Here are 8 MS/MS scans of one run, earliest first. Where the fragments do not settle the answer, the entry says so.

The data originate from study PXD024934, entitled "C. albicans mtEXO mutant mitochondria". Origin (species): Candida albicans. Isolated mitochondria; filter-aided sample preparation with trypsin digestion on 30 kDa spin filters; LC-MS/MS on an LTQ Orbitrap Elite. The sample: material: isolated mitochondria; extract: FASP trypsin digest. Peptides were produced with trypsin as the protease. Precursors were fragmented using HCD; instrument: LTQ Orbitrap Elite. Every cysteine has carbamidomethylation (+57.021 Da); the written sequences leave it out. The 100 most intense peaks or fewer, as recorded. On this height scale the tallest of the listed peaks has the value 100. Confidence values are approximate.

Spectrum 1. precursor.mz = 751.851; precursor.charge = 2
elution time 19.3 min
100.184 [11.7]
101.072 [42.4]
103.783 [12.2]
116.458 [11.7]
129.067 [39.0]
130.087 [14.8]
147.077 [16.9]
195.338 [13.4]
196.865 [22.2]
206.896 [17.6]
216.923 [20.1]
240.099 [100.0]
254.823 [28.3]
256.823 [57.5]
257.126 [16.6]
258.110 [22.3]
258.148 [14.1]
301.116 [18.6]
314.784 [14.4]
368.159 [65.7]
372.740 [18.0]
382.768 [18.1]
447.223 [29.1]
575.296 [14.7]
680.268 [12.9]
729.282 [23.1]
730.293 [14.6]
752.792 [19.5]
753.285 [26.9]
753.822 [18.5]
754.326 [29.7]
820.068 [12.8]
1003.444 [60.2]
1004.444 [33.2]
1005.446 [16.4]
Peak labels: nothing assigned
Interpretation: none found

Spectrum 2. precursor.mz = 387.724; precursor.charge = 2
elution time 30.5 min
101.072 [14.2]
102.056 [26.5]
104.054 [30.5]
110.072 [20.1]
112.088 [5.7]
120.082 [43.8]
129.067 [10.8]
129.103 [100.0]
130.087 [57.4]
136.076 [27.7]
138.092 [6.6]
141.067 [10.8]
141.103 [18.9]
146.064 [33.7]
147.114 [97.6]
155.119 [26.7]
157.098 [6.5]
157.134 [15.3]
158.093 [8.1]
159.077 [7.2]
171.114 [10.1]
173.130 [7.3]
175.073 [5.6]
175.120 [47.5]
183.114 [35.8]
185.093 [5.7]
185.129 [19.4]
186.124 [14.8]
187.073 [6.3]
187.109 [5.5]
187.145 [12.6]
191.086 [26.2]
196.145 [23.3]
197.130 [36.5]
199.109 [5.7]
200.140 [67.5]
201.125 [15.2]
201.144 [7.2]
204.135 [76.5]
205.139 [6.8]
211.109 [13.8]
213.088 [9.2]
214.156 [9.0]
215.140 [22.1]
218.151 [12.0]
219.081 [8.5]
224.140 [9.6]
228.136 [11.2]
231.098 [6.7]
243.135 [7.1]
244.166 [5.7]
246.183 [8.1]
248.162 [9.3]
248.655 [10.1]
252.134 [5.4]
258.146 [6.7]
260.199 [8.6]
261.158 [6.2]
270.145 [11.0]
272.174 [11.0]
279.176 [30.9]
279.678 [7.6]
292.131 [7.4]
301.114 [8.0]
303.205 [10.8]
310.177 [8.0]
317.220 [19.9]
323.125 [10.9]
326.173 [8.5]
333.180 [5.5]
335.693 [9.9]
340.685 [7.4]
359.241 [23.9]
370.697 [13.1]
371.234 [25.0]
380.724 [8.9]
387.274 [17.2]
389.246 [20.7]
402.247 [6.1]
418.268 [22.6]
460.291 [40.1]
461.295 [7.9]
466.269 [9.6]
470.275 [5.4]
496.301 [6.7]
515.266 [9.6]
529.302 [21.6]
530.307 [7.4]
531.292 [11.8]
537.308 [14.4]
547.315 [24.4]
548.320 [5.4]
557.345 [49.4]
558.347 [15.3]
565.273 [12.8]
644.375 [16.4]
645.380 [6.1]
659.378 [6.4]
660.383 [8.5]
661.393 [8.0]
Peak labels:
102.06,imm E
129.10,y1-H2O
130.09,y1-NH3
147.11,y1
186.12,y2-H2O
187.11,y2-NH3
200.14,a2
201.13,y4-NH3 2+
201.14,a2 isotope
204.14,y2
205.14,y2 isotope
211.11,b2-NH3
228.14,b2
317.22,y3
418.27,y4
529.30,y5-H2O
530.31,y5-H2O isotope
547.32,y5
548.32,y5 isotope
Interpretation: NLETIGK, 95%
Explained intensity: 34%
Order not fixed by the main ion series: N1-L2

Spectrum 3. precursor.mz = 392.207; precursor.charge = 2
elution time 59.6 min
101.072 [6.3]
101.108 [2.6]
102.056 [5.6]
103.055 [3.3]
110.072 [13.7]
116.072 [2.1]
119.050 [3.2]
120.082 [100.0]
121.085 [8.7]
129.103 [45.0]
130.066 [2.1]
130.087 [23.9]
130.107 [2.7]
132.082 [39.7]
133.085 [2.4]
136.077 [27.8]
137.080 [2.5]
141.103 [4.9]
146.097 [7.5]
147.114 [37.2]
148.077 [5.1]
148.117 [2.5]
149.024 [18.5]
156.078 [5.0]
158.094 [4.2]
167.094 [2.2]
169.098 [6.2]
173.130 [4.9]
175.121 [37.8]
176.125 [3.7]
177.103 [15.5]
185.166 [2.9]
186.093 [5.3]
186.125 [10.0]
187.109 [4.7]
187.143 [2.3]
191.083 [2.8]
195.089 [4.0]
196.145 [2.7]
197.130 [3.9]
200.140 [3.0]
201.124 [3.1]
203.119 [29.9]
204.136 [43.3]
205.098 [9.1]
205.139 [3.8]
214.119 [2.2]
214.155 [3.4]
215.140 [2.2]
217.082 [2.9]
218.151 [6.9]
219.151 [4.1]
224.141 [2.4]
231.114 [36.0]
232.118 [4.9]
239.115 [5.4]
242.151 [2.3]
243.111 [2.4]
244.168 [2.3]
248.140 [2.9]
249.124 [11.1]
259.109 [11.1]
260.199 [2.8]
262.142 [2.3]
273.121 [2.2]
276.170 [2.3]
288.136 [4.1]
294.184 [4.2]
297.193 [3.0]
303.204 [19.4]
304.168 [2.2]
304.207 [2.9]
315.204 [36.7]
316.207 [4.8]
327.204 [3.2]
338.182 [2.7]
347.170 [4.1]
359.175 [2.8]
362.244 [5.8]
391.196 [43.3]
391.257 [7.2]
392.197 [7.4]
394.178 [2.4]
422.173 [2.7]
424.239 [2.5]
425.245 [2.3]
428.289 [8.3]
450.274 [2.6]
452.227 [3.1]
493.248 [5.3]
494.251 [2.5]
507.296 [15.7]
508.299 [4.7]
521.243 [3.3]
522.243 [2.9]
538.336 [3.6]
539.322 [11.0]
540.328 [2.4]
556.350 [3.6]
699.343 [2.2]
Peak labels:
101.11,imm K
102.06,a1
120.08,imm F
121.09,imm F isotope
129.10,y1-H2O
130.09,y1-NH3
130.11,y1-H2O isotope
147.11,y1
148.12,y1 isotope
186.13,y2-H2O
187.11,y2-NH3
204.14,y2
205.14,y2 isotope
249.12,a2
259.11,b2-H2O
303.20,y3
304.17,internal GFV
304.21,y3 isotope
450.27,y4
507.30,y5
508.30,y5 isotope
Interpretation: EFGFVGK, 90%
Explained intensity: 39%
Order not fixed by the main ion series: E1-F2

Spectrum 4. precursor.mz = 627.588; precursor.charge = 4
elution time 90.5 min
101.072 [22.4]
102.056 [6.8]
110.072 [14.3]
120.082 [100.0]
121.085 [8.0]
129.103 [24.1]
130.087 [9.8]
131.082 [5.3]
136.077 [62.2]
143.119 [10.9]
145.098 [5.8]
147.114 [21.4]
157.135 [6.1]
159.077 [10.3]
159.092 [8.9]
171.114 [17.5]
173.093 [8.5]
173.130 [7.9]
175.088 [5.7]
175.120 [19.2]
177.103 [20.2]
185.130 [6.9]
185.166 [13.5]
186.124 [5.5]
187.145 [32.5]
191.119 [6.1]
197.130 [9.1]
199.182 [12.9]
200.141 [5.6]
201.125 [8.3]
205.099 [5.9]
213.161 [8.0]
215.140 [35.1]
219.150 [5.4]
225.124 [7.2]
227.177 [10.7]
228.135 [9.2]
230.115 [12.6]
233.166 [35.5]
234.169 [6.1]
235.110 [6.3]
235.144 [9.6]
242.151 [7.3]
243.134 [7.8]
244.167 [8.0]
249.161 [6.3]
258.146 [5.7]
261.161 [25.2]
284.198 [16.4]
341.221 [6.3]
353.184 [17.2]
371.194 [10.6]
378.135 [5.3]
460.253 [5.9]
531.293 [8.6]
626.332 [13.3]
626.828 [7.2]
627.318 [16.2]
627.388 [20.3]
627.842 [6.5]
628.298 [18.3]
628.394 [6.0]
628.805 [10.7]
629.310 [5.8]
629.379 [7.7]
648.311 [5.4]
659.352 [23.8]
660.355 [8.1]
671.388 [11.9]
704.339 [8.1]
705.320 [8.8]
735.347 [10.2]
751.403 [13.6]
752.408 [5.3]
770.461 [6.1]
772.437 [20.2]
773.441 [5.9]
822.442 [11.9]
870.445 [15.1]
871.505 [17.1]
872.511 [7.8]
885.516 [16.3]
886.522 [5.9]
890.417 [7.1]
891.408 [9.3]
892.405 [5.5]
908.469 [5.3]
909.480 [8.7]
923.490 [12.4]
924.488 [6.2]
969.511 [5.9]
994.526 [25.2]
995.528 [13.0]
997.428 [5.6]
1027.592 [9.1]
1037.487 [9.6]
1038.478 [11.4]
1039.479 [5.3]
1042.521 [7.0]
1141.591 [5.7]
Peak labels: nothing assigned
Interpretation: unknown

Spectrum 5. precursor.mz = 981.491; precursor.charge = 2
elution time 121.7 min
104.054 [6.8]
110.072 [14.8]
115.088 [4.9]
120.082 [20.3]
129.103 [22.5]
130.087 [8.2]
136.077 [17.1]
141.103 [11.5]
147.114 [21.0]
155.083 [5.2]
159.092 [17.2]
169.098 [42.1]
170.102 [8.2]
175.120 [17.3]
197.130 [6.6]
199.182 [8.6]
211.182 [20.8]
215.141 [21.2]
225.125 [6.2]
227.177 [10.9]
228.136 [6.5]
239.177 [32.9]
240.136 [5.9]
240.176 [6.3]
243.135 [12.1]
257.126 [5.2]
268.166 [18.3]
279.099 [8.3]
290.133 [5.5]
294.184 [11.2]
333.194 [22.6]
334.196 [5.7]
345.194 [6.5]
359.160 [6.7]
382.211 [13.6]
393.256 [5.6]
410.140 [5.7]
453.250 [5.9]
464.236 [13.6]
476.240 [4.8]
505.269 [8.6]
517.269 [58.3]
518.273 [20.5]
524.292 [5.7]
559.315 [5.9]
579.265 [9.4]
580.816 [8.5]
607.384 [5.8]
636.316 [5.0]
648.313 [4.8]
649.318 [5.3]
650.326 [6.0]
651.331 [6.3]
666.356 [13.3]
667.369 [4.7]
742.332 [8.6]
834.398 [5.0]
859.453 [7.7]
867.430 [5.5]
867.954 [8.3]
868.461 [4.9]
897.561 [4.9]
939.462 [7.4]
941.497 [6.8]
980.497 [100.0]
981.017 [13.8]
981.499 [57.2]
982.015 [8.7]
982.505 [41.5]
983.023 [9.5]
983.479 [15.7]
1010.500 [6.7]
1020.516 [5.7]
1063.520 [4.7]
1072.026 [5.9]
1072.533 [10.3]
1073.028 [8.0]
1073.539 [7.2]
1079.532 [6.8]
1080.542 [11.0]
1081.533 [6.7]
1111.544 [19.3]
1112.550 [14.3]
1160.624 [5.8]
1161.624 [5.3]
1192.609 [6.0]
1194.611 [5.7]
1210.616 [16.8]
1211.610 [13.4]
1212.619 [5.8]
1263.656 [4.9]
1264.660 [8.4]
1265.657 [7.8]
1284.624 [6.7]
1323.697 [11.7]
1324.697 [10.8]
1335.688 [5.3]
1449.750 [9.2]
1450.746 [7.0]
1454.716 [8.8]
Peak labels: nothing assigned
Interpretation: unknown

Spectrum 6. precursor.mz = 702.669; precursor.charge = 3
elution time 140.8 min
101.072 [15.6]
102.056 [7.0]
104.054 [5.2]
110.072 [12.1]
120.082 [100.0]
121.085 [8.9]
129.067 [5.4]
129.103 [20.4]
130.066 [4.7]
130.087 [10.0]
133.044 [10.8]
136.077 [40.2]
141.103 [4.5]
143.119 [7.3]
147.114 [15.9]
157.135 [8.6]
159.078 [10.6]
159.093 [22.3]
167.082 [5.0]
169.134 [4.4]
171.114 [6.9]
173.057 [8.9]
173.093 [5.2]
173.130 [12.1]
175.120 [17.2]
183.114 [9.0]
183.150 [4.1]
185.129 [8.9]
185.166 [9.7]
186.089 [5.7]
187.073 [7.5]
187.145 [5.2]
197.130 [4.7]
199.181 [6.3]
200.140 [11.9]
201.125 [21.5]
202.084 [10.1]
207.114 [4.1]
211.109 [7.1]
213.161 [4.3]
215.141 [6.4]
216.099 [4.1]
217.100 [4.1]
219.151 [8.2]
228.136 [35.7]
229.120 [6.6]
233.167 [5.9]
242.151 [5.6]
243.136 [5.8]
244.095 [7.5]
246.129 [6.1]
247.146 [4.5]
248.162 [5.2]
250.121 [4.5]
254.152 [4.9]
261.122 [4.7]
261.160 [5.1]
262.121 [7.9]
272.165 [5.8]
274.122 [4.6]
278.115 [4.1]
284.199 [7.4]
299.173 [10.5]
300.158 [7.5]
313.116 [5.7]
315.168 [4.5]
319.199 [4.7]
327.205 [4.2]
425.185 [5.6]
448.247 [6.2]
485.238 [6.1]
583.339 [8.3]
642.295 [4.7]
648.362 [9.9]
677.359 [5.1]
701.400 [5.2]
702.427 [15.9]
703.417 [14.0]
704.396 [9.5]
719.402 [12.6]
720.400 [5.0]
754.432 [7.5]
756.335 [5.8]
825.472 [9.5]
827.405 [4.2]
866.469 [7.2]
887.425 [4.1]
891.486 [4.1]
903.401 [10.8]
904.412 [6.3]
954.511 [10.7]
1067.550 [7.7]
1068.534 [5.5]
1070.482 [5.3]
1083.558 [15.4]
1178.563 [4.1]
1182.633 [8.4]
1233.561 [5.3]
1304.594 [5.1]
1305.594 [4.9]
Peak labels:
101.07,a2
102.06,imm E
104.05,imm M
120.08,imm F
121.09,imm F isotope
129.07,b2
129.10,y1-H2O
130.09,y1-NH3
136.08,imm Y
147.11,y1
642.30,y5
756.34,y6
903.40,y7
904.41,y7 isotope
Interpretation: AGFSSEDLPSLVFNSNYMK, 60%
Probable co-eluting peptide: DAINALNSLQSNFASIEATK (3+, m/z 703.03): b2 187.07, y2 248.16, b3 300.16, y3 319.20, b5 485.24, y6 648.36, y7 719.40, y8 866.47, y10 1067.55

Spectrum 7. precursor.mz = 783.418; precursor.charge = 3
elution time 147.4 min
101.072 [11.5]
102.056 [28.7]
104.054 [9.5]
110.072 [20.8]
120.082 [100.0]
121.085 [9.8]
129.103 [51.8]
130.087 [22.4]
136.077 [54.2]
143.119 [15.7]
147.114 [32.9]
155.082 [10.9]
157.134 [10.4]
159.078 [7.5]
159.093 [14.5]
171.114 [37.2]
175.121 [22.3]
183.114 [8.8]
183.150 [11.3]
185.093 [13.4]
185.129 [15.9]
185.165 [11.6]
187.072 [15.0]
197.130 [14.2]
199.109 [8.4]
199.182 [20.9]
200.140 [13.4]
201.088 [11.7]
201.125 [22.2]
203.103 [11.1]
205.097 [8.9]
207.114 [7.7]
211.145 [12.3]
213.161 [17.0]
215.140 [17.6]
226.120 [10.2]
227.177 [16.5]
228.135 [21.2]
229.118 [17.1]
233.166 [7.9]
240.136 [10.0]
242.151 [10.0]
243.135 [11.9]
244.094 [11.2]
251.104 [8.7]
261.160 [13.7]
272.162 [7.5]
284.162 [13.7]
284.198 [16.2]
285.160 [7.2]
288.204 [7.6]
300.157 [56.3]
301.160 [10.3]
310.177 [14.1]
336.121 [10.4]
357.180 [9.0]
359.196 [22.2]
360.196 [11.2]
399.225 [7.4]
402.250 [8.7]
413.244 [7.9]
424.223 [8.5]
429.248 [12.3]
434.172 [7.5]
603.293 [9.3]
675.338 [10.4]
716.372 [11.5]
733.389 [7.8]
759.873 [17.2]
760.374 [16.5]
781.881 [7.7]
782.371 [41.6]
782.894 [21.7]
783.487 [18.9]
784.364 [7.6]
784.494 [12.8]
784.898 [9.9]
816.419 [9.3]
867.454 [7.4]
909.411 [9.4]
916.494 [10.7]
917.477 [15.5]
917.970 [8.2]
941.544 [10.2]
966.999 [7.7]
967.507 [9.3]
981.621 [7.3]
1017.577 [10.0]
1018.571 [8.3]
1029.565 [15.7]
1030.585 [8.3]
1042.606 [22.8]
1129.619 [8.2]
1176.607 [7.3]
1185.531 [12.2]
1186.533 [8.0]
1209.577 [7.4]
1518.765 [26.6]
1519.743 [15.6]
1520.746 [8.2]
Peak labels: nothing assigned
Interpretation: no confident match

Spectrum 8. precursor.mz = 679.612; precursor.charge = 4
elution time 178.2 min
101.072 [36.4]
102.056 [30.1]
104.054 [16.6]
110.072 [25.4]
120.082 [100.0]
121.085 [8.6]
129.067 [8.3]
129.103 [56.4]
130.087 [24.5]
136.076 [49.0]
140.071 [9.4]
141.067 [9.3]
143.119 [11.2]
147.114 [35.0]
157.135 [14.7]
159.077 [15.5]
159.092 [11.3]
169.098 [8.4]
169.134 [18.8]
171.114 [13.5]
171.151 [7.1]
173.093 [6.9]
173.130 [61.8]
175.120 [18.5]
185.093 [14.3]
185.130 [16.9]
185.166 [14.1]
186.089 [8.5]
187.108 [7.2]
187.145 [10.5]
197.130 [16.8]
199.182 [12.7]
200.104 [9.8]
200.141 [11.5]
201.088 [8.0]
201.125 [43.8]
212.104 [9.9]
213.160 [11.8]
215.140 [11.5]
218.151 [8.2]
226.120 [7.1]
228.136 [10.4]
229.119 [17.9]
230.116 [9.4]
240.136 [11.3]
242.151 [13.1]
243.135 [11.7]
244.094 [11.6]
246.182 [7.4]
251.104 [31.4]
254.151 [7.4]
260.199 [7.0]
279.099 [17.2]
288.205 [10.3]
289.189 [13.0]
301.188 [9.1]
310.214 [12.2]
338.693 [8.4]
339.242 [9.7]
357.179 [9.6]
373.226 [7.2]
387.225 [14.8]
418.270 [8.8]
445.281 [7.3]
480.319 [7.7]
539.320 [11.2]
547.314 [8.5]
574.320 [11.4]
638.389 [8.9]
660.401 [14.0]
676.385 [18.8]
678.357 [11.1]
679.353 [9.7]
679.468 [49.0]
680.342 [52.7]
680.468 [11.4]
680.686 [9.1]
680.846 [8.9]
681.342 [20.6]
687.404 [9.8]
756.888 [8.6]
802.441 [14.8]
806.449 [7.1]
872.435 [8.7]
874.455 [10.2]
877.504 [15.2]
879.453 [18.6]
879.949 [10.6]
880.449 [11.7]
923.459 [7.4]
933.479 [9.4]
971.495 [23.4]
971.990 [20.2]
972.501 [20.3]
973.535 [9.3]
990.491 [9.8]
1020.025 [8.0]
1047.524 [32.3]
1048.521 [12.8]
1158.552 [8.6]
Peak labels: nothing assigned
Interpretation: no reliable match